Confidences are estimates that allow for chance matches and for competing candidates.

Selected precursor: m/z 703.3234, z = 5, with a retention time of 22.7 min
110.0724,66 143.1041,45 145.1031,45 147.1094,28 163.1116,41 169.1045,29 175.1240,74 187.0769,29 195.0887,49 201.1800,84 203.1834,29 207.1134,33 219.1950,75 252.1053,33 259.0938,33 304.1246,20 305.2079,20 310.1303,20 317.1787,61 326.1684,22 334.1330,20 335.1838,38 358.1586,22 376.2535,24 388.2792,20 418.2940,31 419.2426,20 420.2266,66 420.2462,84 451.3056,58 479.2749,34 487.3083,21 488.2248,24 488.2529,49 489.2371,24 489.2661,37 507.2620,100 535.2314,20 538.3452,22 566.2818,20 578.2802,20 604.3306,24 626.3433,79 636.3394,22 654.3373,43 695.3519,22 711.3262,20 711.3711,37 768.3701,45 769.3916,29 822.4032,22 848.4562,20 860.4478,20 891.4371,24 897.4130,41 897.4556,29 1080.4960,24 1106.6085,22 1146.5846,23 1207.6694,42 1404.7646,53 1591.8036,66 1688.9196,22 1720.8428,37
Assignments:
- y4, 488.2529
- y6 +WK[iTRAQ8plex], 1106.6085
- y7 +T, 1207.6694
- y7++, 604.3306
- y11, 1591.8036
- y13++ +GA, 860.4478
- b1 +[iTRAQ8plex]-D, 420.2462
- b2 +S, 507.2620
- b3 +F, 654.3373
- b4 +G, 711.3711
- b5 +G, 768.3701
- b6 +E, 897.4130
- b2-H2O, 489.2661
- b3-H2O, 636.3394
- b8-H2O, 1080.4960
- a2, 479.2749
- a3, 626.3433
- imm. H, 110.0724
Best match: [iTRAQ8plex]-DSFGGENSFADPAGHGAPDGDTWK[iTRAQ8plex]PSER, probability 0.90
Elemental formula: C138[13C]14H222N42[15N]2O52
Monoisotopic mass: 3511.6490 Da
Precursor mass error: -19.4 ppm
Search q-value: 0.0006

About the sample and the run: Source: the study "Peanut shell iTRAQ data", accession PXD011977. Sample organism: Arachis hypogaea. The sample: run type: fraction series; material: shell; extract: high-pH reversed-phase peptide fraction; itraq channels: mixed treatment conditions. Digestion protease: trypsin. The peptides were measured on TripleTOF 5600.